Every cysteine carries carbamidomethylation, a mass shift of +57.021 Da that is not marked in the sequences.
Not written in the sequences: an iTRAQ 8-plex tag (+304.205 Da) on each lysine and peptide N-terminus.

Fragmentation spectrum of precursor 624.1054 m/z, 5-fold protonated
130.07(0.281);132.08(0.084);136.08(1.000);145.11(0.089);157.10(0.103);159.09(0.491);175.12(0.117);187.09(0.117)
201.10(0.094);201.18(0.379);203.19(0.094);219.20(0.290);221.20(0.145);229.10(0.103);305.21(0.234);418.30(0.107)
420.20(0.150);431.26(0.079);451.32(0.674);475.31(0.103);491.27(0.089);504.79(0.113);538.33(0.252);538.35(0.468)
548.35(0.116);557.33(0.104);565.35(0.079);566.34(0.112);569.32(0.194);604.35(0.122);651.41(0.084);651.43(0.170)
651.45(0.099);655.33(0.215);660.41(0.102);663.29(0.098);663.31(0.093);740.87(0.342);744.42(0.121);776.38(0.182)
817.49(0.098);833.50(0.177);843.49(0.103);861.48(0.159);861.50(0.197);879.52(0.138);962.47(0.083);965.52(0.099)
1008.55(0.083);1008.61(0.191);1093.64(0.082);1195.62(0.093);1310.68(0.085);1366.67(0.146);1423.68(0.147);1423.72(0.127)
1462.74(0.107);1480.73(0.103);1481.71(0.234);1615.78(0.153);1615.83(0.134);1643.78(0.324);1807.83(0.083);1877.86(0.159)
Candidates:
1. RAETVFEGDGGGYYAWSSPMLSK [0.99]
Modifications: only the fixed ones
Mass error: -20.1 ppm
Bond coverage: 14 of 22
Protein match: Cupin type-1 domain-containing protein (Ahy_A03g010686, A0A445DN63)
Residues: 68-90
Protein's organism: Arachis hypogaea
Precursor neutral mass: 3115.491 Da
Residues whose order the peaks leave open: R1-V5, G8-D9, W16-S18, P19-M20
Identified fragments: Imm-Y at 136.08 | Imm-W at 159.09 | intact tag at 305.21 | b5(2+) at 431.26 | y1 at 451.32 | b6(2+) at 504.79 | y2 at 538.35 | b7(2+) at 569.32 | y3 at 651.43 | b9(2+) at 655.33 | b12(2+) at 740.87 | b4-18 at 744.42 | a5 at 833.50 | b5-18 at 843.49 | b5 at 861.50 | y5 at 879.52 | b6 at 1008.55 | y9 at 1310.68 | b10 at 1366.67 | b11 at 1423.72 | b12-18 at 1462.74 | b12 at 1480.73 | a13 at 1615.78 | b13 at 1643.78 | b15 at 1877.86

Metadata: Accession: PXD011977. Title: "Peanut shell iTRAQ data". Source species: Arachis hypogaea. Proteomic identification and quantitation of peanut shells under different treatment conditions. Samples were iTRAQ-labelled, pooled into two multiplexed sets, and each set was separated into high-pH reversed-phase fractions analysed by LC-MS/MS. Experimental condition: run type: fraction series; material: shell; extract: high-pH reversed-phase peptide fraction; itraq channels: mixed treatment conditions. The peptides result from digestion with trypsin. Acquisition was done on TripleTOF 5600.